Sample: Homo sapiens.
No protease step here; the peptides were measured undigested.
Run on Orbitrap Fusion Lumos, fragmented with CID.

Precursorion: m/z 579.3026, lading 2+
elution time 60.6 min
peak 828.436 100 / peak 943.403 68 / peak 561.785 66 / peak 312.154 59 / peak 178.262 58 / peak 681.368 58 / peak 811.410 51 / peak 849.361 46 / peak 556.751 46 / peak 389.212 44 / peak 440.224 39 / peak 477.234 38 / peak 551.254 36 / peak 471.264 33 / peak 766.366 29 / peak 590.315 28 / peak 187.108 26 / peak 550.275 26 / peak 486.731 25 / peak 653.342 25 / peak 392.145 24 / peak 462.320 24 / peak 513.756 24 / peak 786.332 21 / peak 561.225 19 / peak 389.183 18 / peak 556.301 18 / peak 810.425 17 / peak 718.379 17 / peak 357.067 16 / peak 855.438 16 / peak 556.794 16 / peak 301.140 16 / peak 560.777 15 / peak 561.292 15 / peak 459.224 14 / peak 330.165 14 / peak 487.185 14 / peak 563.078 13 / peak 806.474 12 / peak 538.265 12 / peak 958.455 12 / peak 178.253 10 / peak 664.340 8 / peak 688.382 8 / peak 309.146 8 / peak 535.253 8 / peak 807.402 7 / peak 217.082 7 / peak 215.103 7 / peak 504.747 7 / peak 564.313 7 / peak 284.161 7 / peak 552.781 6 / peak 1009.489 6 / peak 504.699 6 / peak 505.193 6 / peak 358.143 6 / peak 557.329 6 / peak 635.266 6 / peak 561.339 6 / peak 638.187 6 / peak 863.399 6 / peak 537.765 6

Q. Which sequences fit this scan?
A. DTIFIQHNGL
Estimated confidence: 99%

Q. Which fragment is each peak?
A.
b2	217.082
b3-H2O	312.154
b3	330.165
y4	440.224
b4-H2O	459.224
y8++	471.264
b4	477.234
b9-H2O++	504.747
b9++	513.756
y5-NH3	551.254
b5	590.315
y6-NH3	664.340
y6	681.368
b6	718.379
y7-NH3	811.410
y7	828.436
b7	855.438

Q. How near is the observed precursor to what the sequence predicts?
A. The calculated m/z equals 579.3011; accordingly, the error equals +2.6 ppm.

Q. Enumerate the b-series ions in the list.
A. b2, b3, b4, b5, b6, b7 and b9.